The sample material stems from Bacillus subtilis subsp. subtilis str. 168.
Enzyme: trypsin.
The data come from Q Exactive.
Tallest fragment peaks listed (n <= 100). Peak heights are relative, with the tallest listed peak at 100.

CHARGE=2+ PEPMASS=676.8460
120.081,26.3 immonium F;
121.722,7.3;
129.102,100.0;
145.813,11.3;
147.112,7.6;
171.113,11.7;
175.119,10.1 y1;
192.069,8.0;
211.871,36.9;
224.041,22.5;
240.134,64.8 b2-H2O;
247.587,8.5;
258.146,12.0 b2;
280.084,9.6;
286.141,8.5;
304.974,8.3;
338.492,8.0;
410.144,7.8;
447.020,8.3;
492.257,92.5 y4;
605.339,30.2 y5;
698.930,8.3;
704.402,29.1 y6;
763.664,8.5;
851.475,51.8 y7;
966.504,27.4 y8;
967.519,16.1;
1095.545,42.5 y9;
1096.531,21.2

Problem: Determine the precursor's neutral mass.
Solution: 1351.677 Da, where the mass equals 2 times (m/z − 1.00728).

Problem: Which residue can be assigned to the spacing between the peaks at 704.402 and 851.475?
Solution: They sit 147.073 apart, and that matches phenylalanine (F) (residue mass 147.068).

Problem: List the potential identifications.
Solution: EKEDFVLPGYR (confident)

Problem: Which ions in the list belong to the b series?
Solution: b2.

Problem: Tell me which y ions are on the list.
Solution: y1, y4, y5, y6, y7, y8 and y9.